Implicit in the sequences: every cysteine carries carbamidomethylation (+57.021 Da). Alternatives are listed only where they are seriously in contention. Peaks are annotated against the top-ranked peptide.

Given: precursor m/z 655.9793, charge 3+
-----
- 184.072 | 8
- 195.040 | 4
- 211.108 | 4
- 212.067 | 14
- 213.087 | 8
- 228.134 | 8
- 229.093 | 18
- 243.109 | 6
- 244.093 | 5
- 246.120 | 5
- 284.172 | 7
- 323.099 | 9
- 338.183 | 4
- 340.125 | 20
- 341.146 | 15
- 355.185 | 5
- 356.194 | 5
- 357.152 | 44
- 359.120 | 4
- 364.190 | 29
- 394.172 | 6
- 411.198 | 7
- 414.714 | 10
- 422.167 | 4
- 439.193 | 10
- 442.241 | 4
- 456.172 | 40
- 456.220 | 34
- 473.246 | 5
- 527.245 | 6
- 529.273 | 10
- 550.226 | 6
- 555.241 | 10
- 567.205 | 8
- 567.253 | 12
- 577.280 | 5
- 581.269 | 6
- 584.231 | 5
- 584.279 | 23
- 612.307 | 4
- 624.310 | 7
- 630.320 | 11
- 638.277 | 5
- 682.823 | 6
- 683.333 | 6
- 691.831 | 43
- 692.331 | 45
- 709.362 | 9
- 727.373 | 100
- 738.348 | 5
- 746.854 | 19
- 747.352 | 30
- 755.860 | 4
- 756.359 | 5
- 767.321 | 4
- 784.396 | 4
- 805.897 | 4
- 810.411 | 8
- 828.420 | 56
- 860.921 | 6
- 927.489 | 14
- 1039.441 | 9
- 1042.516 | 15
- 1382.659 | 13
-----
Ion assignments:
| m/z | ion |
|---|---|
| 284.172 | y2 |
| 442.241 | y4 |
| 529.273 | y5 |
| 630.320 | y6 |
| 727.373 | y7 |
| 364.190 | y7²⁺ |
| 828.420 | y8 |
| 414.714 | y8²⁺ |
| 927.489 | y9 |
| 1042.516 | y10 |
| 1382.659 | y13 |
| 691.831 | y13²⁺ |
| 755.860 | y14²⁺ |
| 229.093 | b2 |
| 357.152 | b3 |
| 456.220 | b4 |
| 584.279 | b5 |
| 1039.441 | b9 |
| 612.307 | y6-H2O |
| 709.362 | y7-H2O |
| 355.185 | y7-H2O²⁺ |
| 810.411 | y8-H2O |
| 577.280 | y11-NH3²⁺ |
| 682.823 | y13-H2O²⁺ |
| 746.854 | y14-H2O²⁺ |
| 747.352 | y14-NH3²⁺ |
| 212.067 | b2-NH3 |
| 340.125 | b3-NH3 |
| 439.193 | b4-NH3 |
| 567.253 | b5-NH3 |
| 213.087 | PD internal |
| 228.134 | QV internal |
| 243.109 | NQ internal |
| 244.093 | DQ internal |
| 341.146 | QPD internal |
| 356.194 | QVQ internal |
| 359.120 | DQD internal |
| 456.172 | PDQD internal |
| 555.241 | PDQDV internal |
| 581.269 | PTSGTH internal |
| 692.331 | y13²⁺ isotope |
| 756.359 | y14²⁺ isotope |
Match: NNQVQPDQDVTPTSGTHK (99%)
Modifications: none; Mass error: -1.4 ppm; Share of listed intensity explained: 86%; Backbone bonds with an ion: 12 of 17; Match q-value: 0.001; Observed mass: 1964.916 Da

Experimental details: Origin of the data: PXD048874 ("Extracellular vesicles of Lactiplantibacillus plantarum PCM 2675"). Proteins carried in extracellular vesicles of the probiotic Lactiplantibacillus plantarum PCM 2675 were identified by shotgun proteomics. Vesicles were isolated from cells grown on MRS agar, and two biological replicates were analysed; there is no comparison group in this dataset. EVs from cells on MRS agar by differential centrifugation; 20 µg protein in SDS Tris buffer, sonicated, TCA precipitated, Trypsin/Lys-C digested; nanoLC (UltiMate 3000) with Q Exactive HF, data-dependent MS/MS. Protein cleavage by trypsin. Acquired on Q Exactive HF.